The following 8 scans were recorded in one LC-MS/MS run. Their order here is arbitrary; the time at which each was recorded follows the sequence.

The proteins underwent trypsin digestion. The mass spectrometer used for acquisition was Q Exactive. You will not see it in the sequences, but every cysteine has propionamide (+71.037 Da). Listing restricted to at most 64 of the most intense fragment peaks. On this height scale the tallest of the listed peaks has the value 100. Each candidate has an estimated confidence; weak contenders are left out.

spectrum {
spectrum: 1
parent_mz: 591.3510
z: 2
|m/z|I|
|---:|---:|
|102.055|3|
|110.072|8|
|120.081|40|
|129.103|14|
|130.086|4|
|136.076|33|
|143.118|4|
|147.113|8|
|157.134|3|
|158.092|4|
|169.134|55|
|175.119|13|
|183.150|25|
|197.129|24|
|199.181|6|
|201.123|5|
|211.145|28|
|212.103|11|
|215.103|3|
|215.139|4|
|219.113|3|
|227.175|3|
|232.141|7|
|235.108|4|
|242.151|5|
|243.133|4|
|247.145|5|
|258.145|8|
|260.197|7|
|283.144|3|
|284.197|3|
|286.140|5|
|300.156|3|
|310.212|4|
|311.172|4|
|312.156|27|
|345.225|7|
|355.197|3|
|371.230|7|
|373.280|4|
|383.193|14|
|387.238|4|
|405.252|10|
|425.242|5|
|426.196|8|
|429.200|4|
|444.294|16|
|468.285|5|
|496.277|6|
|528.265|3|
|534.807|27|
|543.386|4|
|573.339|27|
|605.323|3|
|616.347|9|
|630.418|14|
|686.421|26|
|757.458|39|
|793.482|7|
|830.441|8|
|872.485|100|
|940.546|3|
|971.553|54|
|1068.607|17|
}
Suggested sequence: LPVDALEVLGR, very strong
Ions assigned: 102.055 -> imm E, 158.092 -> y_1-NH3, 169.134 -> int PV-CO, 175.119 -> y_1, 183.150 -> a_2, 197.129 -> int PV, 211.145 -> b_2, 215.103 -> int VD, 215.139 -> int LE-CO, 232.141 -> y_2, 243.133 -> int LE, 286.140 -> int VDA, 300.156 -> int DAL, 310.212 -> b_3, 312.156 -> int PVD, 345.225 -> y_3, 383.193 -> int PVDA, 425.242 -> b_4, 429.200 -> int DALE, 444.294 -> y_4, 468.285 -> a_5, 496.277 -> b_5, 534.807 -> y_10 2+, 573.339 -> y_5, 686.421 -> y_6, 757.458 -> y_7, 872.485 -> y_8, 971.553 -> y_9, 1068.607 -> y_10
Probably co-isolated: KLYPNVDFYSGIILK, charge 3, m/z 590.67; its peaks: 147.113 -> y_1, 260.197 -> y_2, 373.280 -> y_3, 405.252 -> b_3, 543.386 -> y_5, 616.347 -> b_5, 630.418 -> y_6, 793.482 -> y_7, 830.441 -> b_7
tR = 45.8 min

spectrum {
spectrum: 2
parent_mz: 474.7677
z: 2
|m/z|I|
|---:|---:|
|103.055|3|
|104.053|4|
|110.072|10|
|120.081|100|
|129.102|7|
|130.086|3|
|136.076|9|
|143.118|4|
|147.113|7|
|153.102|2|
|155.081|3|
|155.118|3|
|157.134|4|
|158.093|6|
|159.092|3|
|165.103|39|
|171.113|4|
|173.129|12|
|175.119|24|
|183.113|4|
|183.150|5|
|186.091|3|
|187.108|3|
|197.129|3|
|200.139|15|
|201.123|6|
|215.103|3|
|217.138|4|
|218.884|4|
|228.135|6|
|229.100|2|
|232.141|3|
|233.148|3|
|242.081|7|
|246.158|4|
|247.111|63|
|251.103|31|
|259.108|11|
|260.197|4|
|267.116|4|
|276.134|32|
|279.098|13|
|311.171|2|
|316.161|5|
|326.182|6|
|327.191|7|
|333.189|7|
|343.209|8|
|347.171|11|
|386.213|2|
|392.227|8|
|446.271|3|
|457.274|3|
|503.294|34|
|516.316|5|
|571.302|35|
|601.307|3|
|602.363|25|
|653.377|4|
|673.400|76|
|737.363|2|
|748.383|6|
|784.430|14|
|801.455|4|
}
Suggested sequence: FQAVGLSAR, very strong
Ions assigned: 120.081 -> imm F, 143.118 -> int AV-CO, 158.093 -> y_1-NH3, 171.113 -> int AV, 173.129 -> int LS-CO, 175.119 -> y_1, 183.113 -> int LS-H2O, 201.123 -> int LS, 228.135 -> int AVG, 246.158 -> y_2, 259.108 -> b_2-NH3, 276.134 -> b_2, 316.161 -> y_3-NH3, 333.189 -> y_3, 347.171 -> b_3, 392.227 -> y_8-H2O 2+, 446.271 -> y_4, 503.294 -> y_5, 602.363 -> y_6, 673.400 -> y_7, 784.430 -> y_8-NH3, 801.455 -> y_8
tR = 25.8 min

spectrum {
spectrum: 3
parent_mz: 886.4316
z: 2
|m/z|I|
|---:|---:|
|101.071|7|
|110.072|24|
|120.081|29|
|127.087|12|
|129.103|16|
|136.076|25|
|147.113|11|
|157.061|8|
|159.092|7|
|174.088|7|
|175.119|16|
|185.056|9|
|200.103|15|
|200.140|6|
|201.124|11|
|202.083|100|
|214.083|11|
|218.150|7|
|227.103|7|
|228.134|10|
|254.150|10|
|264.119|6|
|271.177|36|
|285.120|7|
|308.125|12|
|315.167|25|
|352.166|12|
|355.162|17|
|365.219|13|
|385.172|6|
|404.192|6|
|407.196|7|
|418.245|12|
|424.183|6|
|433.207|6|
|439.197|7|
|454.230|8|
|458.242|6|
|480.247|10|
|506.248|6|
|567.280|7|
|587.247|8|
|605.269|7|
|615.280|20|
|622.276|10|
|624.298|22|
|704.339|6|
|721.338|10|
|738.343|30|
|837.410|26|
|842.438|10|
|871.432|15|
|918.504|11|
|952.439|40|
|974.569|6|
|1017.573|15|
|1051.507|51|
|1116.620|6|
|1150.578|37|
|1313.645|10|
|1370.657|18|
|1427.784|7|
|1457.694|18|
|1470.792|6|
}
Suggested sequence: SNLSGYVVDVNGSDFAK, very strong
Ions assigned: 120.081 -> imm F, 129.103 -> y_1-H2O, 136.076 -> imm Y, 147.113 -> y_1, 174.088 -> a_2, 185.056 -> b_2-NH3, 200.140 -> y_2-H2O, 201.124 -> y_2-NH3, 202.083 -> b_2, 218.150 -> y_2, 228.134 -> int NL, 308.125 -> int SGY, 315.167 -> b_3, 365.219 -> y_3, 385.172 -> b_4-NH3, 407.196 -> int SGYV, 480.247 -> y_4, 567.280 -> y_5, 624.298 -> y_6, 738.343 -> y_7, 837.410 -> y_8, 952.439 -> y_9, 1051.507 -> y_10, 1150.578 -> y_11, 1313.645 -> y_12, 1370.657 -> y_13, 1457.694 -> y_14
tR = 38.0 min

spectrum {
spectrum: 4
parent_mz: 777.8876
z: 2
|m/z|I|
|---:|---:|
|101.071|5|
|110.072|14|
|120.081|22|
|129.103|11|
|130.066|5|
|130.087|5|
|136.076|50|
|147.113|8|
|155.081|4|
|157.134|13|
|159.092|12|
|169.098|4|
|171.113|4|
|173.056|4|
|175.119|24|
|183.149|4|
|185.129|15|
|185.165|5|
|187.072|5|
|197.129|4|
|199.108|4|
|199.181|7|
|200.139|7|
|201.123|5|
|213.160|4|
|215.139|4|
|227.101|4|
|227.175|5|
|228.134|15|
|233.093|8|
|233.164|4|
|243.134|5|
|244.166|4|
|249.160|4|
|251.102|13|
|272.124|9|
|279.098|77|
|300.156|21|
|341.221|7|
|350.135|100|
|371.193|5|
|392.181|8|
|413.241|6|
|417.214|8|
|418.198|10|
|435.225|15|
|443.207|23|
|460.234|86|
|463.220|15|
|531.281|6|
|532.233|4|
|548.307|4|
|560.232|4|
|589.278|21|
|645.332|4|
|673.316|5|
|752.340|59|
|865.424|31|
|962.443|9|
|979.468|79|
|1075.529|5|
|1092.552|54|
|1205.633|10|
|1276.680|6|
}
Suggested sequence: YDALLNLYEPGMR, very strong
Ions assigned: 136.076 -> imm Y, 155.081 -> int PG, 157.134 -> int AL-CO, 175.119 -> y_1, 185.129 -> int AL, 187.072 -> int DA, 199.108 -> int EP-CO, 199.181 -> int LL-CO, 200.139 -> int LN-CO, 227.101 -> int EP, 227.175 -> int LL, 228.134 -> int LN, 251.102 -> a_2, 279.098 -> b_2, 300.156 -> int DAL, 341.221 -> int LLN, 350.135 -> b_3, 413.241 -> int DALL, 435.225 -> a_4, 443.207 -> y_4-NH3, 460.234 -> y_4, 463.220 -> b_4, 589.278 -> y_5, 673.316 -> b_6-NH3, 752.340 -> y_6, 865.424 -> y_7, 962.443 -> y_8-NH3, 979.468 -> y_8, 1075.529 -> y_9-NH3, 1092.552 -> y_9, 1205.633 -> y_10, 1276.680 -> y_11
tR = 45.3 min

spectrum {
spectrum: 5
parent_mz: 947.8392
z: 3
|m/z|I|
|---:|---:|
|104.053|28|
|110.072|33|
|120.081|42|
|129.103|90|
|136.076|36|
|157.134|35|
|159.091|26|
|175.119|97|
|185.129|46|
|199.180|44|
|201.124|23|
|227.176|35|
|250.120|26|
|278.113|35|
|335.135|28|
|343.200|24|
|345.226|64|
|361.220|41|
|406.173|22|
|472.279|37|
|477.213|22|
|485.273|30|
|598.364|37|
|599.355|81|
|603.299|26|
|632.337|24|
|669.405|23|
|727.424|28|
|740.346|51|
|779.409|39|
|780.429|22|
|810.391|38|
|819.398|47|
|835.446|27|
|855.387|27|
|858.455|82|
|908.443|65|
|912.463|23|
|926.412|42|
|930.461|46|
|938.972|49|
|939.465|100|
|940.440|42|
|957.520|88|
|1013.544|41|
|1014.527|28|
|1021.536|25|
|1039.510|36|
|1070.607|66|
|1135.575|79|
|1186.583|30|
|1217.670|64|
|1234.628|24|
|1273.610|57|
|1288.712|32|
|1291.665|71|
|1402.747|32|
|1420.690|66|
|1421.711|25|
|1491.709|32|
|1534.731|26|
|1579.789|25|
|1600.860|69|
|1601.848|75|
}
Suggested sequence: KVDAAIAAGDKEAAQNAFLVMQPLVDR, very strong
Ions assigned: 104.053 -> imm M, 120.081 -> imm F, 175.119 -> y_1, 343.200 -> b_3, 485.273 -> b_5, 598.364 -> b_6, 599.355 -> y_5, 669.405 -> b_7, 727.424 -> y_6, 780.429 -> b_9-NH3, 858.455 -> y_7, 912.463 -> b_10, 957.520 -> y_8, 1014.527 -> y_18-NH3 2+, 1070.607 -> y_9, 1217.670 -> y_10, 1288.712 -> y_11, 1402.747 -> y_12, 1421.711 -> b_15-H2O, 1601.848 -> y_14
Probably co-isolated: ALMGTEGVNIEFTADGIR, charge 2, m/z 947.48; its peaks: 185.129 -> b_2, 345.226 -> y_3, 632.337 -> y_6, 779.409 -> y_7, 1021.536 -> y_9, 1135.575 -> y_10, 1291.665 -> y_12
tR = 45.7 min

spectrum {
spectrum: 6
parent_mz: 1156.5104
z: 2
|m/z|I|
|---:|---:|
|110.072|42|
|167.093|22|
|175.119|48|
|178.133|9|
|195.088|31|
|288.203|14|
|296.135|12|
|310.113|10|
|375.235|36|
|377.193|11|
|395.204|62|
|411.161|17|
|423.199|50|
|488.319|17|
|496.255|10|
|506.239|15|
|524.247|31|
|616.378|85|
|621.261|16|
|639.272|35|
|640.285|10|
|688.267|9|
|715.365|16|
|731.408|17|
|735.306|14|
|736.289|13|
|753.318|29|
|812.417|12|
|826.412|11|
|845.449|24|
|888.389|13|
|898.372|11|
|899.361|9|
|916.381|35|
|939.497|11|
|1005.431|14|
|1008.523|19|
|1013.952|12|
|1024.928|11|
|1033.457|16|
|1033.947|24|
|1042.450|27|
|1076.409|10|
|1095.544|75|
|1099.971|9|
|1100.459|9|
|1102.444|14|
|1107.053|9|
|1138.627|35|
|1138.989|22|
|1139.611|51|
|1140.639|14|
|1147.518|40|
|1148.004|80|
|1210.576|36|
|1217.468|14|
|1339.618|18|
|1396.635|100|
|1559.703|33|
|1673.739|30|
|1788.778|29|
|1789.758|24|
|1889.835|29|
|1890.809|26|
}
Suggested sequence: LDGHTDNYGEDSYNDQLSLR, very strong
Ions assigned: 110.072 -> imm H, 167.093 -> int GH-CO, 175.119 -> y_1, 195.088 -> int GH, 288.203 -> y_2, 296.135 -> int GHT, 310.113 -> int DGH, 375.235 -> y_3, 395.204 -> a_4, 411.161 -> int DGHT, 423.199 -> b_4, 488.319 -> y_4, 496.255 -> a_5, 506.239 -> b_5-H2O, 524.247 -> b_5, 616.378 -> y_5, 621.261 -> b_6-H2O, 639.272 -> b_6, 731.408 -> y_6, 735.306 -> b_7-H2O, 736.289 -> b_7-NH3, 753.318 -> b_7, 845.449 -> y_7, 888.389 -> a_8, 898.372 -> b_8-H2O, 899.361 -> b_8-NH3, 916.381 -> b_8, 1005.431 -> y_17-NH3 2+, 1008.523 -> y_8, 1013.952 -> y_17 2+, 1033.457 -> y_18-H2O 2+, 1033.947 -> y_18-NH3 2+, 1042.450 -> y_18 2+, 1095.544 -> y_9, 1099.971 -> y_19 2+, 1102.444 -> b_10, 1147.518 -> p-H2O 2+, 1148.004 -> p-NH3 2+, 1210.576 -> y_10, 1217.468 -> b_11, 1339.618 -> y_11, 1396.635 -> y_12, 1559.703 -> y_13, 1673.739 -> y_14, 1788.778 -> y_15, 1889.835 -> y_16
tR = 29.5 min

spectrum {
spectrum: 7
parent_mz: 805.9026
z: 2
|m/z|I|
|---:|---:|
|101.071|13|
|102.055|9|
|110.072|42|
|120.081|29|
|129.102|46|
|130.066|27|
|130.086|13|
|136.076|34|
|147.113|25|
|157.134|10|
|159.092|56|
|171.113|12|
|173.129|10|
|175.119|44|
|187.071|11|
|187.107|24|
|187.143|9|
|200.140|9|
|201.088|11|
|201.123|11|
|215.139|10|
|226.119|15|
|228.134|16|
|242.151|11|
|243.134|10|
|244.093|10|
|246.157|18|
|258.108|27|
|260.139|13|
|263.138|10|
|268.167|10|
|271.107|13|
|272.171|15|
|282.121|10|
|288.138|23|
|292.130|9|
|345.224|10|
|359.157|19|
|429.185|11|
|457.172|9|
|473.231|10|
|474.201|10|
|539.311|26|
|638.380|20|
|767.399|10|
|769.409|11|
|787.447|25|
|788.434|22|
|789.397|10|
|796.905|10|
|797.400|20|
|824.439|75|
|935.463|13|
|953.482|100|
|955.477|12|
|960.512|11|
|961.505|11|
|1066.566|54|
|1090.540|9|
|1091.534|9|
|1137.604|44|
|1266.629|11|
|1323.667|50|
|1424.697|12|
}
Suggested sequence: WTGEAIEGEVGHVAR, very strong
Ions assigned: 102.055 -> imm E, 110.072 -> imm H, 159.092 -> imm W, 171.113 -> int VA, 175.119 -> y_1, 187.071 -> int GE, 201.088 -> int EA, 215.139 -> int IE-CO, 243.134 -> int IE, 246.157 -> y_2, 258.108 -> int GEA, 260.139 -> a_2, 288.138 -> b_2, 345.224 -> y_3, 359.157 -> int TGEA, 474.201 -> b_4, 539.311 -> y_5, 638.380 -> y_6, 796.905 -> p-H2O 2+, 824.439 -> y_8, 935.463 -> y_9-H2O, 953.482 -> y_9, 1066.566 -> y_10, 1137.604 -> y_11, 1323.667 -> y_13
tR = 31.1 min

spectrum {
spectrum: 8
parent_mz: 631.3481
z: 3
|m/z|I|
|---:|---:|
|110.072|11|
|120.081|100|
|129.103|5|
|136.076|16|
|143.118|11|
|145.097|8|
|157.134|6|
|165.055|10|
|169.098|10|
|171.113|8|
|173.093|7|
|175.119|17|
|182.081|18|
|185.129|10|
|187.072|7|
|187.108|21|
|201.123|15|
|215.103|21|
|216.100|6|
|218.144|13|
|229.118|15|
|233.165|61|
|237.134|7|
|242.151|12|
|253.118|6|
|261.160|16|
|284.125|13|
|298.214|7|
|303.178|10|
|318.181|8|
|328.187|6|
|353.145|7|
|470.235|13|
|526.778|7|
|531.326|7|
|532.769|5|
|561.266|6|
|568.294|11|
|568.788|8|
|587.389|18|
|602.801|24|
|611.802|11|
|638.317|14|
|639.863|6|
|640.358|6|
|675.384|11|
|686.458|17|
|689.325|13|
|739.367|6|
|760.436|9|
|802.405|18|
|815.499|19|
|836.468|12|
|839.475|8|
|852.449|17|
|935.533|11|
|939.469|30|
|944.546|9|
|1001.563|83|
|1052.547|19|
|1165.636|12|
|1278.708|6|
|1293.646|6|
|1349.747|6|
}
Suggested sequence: VDSAGLALLLHLQEEQR, very strong
Ions assigned: 110.072 -> imm H, 175.119 -> y_1, 187.108 -> a_2, 215.103 -> b_2, 216.100 -> int SAG, 242.151 -> int AGL, 284.125 -> b_3-H2O, 298.214 -> int LAL, 303.178 -> y_2, 470.235 -> y_7 2+, 526.778 -> y_8 2+, 561.266 -> y_4, 639.863 -> y_10 2+, 675.384 -> y_11 2+, 689.325 -> y_5, 760.436 -> y_13 2+, 802.405 -> y_6, 839.475 -> y_15 2+, 939.469 -> y_7, 1052.547 -> y_8, 1165.636 -> y_9, 1278.708 -> y_10, 1349.747 -> y_11
Probably co-isolated: FLGEEVSLVLR, charge 2, m/z 631.36; its peaks: 261.160 -> b_2, 318.181 -> b_3, 587.389 -> y_5, 686.458 -> y_6, 815.499 -> y_7, 944.546 -> y_8, 1001.563 -> y_9
tR = 47.3 min